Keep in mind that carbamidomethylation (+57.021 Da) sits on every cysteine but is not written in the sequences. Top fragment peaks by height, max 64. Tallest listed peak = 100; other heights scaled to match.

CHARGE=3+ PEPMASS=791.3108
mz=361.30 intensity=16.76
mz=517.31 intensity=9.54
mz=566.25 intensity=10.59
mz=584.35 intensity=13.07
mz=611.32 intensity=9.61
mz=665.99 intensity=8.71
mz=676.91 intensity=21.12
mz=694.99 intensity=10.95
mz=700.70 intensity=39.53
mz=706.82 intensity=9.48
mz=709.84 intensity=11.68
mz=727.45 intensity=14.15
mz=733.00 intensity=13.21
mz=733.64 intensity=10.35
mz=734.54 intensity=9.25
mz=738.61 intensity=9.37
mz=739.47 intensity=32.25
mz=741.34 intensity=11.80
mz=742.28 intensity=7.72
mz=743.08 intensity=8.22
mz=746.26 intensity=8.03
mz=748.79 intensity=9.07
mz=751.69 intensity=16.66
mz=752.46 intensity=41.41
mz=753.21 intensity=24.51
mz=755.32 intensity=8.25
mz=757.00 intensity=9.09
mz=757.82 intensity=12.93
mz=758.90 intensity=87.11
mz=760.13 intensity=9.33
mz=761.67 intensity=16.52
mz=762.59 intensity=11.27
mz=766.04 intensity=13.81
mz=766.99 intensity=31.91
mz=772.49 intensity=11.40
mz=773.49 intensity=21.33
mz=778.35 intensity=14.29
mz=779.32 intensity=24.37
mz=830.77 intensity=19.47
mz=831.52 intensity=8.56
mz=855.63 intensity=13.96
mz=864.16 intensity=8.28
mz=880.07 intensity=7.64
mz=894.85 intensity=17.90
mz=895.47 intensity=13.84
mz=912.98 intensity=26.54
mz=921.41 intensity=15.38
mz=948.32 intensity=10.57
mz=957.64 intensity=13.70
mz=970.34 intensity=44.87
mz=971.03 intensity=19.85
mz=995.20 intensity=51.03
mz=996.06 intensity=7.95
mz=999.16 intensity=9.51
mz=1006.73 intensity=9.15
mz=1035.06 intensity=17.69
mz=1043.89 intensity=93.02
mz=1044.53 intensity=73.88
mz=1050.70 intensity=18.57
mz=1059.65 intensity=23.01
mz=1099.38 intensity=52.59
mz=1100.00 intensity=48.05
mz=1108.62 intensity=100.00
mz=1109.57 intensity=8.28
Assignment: GVEFDDDLETEKS[Phospho]DGT[Phospho]IGER (favoured); or GVEFDDDLET[Phospho]EKSDGT[Phospho]IGER (outside chance); or GVEFDDDLET[Phospho]EKS[Phospho]DGTIGER (outside chance)
Observed mass: 2370.911 Da
Peak annotations (best match): {"361.30": "y3", "676.91": "y11(2+)", "739.47": "y18(3+)", "741.34": "y12(2+)", "758.90": "p-H3PO4(3+)", "773.49": "b13(2+)", "778.35": "b7", "830.77": "b14(2+)", "855.63": "y14(2+)", "912.98": "y15(2+)", "957.64": "b17-H3PO4(2+)", "970.34": "y16(2+)", "995.20": "y17-H3PO4(2+)", "1006.73": "b17(2+)", "1035.06": "b18(2+) or y17-H2O(2+)", "1043.89": "y17(2+)", "1050.70": "b19-H3PO4(2+)", "1059.65": "y18-H3PO4(2+)", "1099.38": "b19(2+)", "1108.62": "y18(2+)"}

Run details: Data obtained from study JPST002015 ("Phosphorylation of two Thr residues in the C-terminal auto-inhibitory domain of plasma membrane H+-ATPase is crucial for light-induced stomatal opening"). Taxonomy: Arabidopsis thaliana. Digested with trypsin. MS/MS acquired on LTQ Orbitrap. Fragment m/z values are accurate only to about 0.5.